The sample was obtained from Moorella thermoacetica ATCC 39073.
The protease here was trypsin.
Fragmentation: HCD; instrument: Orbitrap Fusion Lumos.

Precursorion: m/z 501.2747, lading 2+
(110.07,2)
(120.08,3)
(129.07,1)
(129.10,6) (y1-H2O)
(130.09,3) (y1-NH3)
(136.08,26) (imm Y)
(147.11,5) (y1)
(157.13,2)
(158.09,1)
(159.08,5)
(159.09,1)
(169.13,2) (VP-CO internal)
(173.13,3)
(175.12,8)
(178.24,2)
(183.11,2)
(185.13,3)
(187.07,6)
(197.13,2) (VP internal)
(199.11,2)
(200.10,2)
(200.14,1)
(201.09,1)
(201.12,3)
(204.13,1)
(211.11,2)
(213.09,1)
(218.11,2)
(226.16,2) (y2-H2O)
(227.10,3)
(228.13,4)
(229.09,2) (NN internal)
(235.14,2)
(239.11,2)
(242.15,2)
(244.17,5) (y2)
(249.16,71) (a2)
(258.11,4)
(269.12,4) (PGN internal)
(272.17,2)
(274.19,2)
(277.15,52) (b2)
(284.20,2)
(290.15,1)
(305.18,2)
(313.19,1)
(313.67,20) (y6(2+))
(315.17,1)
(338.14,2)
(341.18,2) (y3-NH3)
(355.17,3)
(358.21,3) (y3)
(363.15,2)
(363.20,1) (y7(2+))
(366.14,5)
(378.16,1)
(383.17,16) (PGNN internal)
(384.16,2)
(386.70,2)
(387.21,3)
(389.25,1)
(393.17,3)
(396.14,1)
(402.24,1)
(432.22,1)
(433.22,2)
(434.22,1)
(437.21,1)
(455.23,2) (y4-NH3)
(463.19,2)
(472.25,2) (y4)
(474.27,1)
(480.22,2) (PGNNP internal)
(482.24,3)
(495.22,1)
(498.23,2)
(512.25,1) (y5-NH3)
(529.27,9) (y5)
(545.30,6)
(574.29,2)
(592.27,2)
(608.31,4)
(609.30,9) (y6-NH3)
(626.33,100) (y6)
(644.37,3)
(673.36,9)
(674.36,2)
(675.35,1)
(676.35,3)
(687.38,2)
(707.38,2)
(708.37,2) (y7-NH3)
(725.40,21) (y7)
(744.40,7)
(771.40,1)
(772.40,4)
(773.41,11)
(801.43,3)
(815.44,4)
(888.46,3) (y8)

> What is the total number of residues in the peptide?
Residues: 9.

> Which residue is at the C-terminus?
K = lysine.

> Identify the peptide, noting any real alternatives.
LYVPGNNPK - high, 99%